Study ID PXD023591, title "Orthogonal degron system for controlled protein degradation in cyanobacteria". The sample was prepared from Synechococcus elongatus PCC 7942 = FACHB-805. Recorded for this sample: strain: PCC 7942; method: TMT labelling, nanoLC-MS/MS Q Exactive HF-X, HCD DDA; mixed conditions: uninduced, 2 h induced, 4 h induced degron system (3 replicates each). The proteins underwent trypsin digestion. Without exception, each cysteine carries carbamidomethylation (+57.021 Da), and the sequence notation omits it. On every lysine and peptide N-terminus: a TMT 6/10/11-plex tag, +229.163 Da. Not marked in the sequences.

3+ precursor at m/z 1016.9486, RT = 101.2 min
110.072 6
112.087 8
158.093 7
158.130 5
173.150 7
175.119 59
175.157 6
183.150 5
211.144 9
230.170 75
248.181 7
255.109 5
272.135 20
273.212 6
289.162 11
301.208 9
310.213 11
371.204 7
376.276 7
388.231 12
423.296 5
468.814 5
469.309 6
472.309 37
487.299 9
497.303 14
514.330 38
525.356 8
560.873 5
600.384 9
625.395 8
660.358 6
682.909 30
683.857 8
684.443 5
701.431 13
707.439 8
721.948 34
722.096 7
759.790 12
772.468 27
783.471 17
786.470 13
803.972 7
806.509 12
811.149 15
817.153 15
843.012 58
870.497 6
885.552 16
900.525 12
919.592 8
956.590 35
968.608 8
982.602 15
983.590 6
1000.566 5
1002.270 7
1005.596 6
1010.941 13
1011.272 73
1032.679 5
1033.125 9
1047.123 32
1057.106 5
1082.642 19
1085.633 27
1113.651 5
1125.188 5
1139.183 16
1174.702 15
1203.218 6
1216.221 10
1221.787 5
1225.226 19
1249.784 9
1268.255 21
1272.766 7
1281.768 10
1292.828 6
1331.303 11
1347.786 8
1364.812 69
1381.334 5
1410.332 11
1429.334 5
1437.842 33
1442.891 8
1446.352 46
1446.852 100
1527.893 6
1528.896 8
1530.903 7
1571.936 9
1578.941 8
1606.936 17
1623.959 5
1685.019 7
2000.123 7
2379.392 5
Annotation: 175.119 y1 | 289.162 y2 | 388.231 y3 | 487.299 y4 | 600.384 y5 | 701.431 y6 | 772.468 y7 | 885.552 y8 | 956.590 y9 | 1085.633 y10 | 1442.891 y11 | 721.948 y11++ | 1571.936 y12 | 786.470 y12++ | 1685.019 y13 | 843.012 y13++ | 900.525 y14++ | 2000.123 y16 | 1000.566 y16++ | 1057.106 y17++ | 1113.651 y18++ | 1268.255 y21++ | 301.208 b1 | 514.330 b3 | 468.814 b7++ | 525.356 b8++ | 560.873 b9++ | 1249.784 b10 | 625.395 b10++ | 1364.812 b11 | 682.909 b11++ | 1606.936 b13 | 803.972 b13++ | 982.602 b14++ | 1047.123 b15++ | 1082.642 b16++ | 1139.183 b17++ | 1174.702 b18++ | 1225.226 b19++ | 1281.768 b20++ | 1331.303 b21++ | 158.093 y1-NH3 | 272.135 y2-NH3 | 371.204 y3-NH3 | 497.303 b3-NH3 | 707.439 b5-NH3 | 806.509 b6-NH3 | 919.592 b7-NH3 | 1032.679 b8-NH3 | 1347.786 b11-NH3 | 1216.221 b19-H2O++ | 1272.766 b20-H2O++ | 1429.334 b23-NH3++ | 273.212 a1 | 1221.787 a10 | 1578.941 a13 | 1010.941 p-H2O+++ | 1011.272 p-NH3+++ | 183.150 PL-CO internal | 211.144 PL internal | 310.213 PLV internal | 423.296 PLVI internal | 112.087 R-NH3 immonium | 230.170 intact tag
Best match: AGRPLVIIAEDIEKEALATLVVNR
Estimated confidence: 0.99
Chemical formula: C131[13C]8H240N34[15N]2O39
Theoretical neutral mass: 3047.8113 Da
Mass error: +4.2 ppm
Matched intensity: 70%
Measured neutral mass: 3047.824 Da